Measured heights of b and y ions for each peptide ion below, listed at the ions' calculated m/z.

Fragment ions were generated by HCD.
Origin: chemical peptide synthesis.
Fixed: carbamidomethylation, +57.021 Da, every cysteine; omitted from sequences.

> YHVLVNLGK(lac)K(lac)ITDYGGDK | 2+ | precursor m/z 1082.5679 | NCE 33
147.113 3 y1+
262.140 3 y2+
301.130 100 b2+
376.183 12 y4+
400.198 78 b3+
513.282 22 b4+
539.246 27 y5+
612.350 12 b5+
654.273 12 y6+
726.393 5 b6+
755.321 20 y7+
839.477 4 b7+
868.405 13 y8+
1068.521 15 y9+
1096.615 3 b9+
1325.658 15 y11+
1438.742 7 y12+
1552.785 15 y13+
1651.854 9 y14+
1764.938 8 y15+

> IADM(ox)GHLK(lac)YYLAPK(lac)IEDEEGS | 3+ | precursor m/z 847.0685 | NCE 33
106.050 40 y1+
163.071 47 y2+
185.128 18 b2+
292.114 9 y3+
300.155 5 b3+
477.739 29 b8++
536.183 7 y5+
559.271 18 b9++
640.803 40 b10++
641.271 15 b6+
665.226 7 y6+
754.355 31 b7+
778.310 6 y7+
954.471 73 b8+
1075.479 33 y9+
1117.535 100 b9+
1120.525 5 y18++
1280.598 82 b10+
1393.682 50 b11+
1422.663 7 y12+
1464.719 71 b12+

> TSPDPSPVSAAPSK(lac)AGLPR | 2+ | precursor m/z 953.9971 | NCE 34
175.119 10 y1+
189.087 10 b2+
272.172 13 y2+
513.314 4 y5+
661.875 22 y13++
753.917 18 y15++
859.957 27 y17++
897.515 96 y8+
968.552 47 y9+
1039.589 30 y10+
1126.621 68 y11+
1194.564 5 b13+
1225.690 11 y12+
1322.743 100 y13+
1409.775 17 y14+
1506.828 35 y15+
1621.854 9 y16+

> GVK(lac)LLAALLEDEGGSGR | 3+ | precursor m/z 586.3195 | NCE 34
157.097 7 b2+
175.119 20 y1+
232.140 8 y2+
319.172 9 y3+
357.213 29 b3+
363.231 3 b7++
376.194 19 y4+
433.215 92 y5+
470.297 14 b4+
562.258 65 y6+
583.381 11 b5+
654.419 25 b6+
677.285 96 y7+
725.456 62 b7+
806.328 100 y8+
838.540 21 b8+
919.412 45 y9+
1032.496 9 y10+
1103.533 4 y11+
1174.570 3 y12+

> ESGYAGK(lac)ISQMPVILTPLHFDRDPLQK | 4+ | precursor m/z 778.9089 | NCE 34
147.113 28 y1+
217.082 7 b2+
275.171 20 y2+
485.308 56 y4+
508.204 7 b5+
578.299 10 y9++
630.360 10 y16+++
683.367 42 y11++
733.891 29 y12++
756.436 7 y6+
765.341 24 b7+
790.433 37 y13++
846.975 44 y14++
878.425 17 b8+
896.509 9 y15++
945.036 100 y16++
1010.556 15 y17++
1018.532 10 y8+
1155.591 16 y9+
1224.557 8 b11+
1365.727 59 y11+
1466.775 17 y12+

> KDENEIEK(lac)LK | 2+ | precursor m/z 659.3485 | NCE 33
147.113 51 y1+
244.129 27 b2+
260.197 34 y2+
373.172 15 b3+
460.313 46 y3+
487.215 5 b4+
529.754 2 b8++
589.356 43 y4+
616.257 15 b5+
702.440 38 y5+
729.341 16 b6+
831.482 27 y6+
858.384 28 b7+
945.525 34 y7+
1058.500 35 b8+
1074.568 41 y8+
1171.584 22 b9+
1189.595 100 y9+

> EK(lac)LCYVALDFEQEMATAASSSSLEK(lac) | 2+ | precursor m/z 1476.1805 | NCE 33
330.166 58 b2+
443.250 31 b3+
865.412 100 b6+
936.450 70 b7+
1008.459 9 y18++
1052.511 49 y10+
1787.800 12 y16+
2000.898 8 b16+

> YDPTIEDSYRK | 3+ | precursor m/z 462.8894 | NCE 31
147.113 39 y1+
277.158 28 y4++
279.098 46 b2+
303.214 4 y2+
334.672 3 y5++
399.193 8 y6++
455.735 9 y7++
466.277 5 y3+
506.259 24 y8++
553.309 25 y4+
554.785 100 y9++
612.299 5 y10++
668.336 28 y5+
797.379 55 y6+
834.352 1 b7+
910.463 33 y7+
1011.511 20 y8+

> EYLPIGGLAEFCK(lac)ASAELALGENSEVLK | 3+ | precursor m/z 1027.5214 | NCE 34
147.113 21 y1+
260.197 23 y2+
293.113 50 b2+
359.265 16 y3+
406.197 16 b3+
488.308 5 y4+
503.250 8 b4+
575.340 9 y5+
616.334 6 b5+
673.356 5 b6+
689.383 18 y6+
730.377 9 b7+
730.386 9 y14++
818.425 21 y7+
843.461 10 b8+
875.447 100 y8+
914.498 9 b9+
988.531 49 y9+
1043.541 15 b10+
1059.568 44 y10+
1172.652 22 y11+
1190.609 10 b11+
1301.695 8 y12+
1459.764 15 y14+
1530.801 6 y15+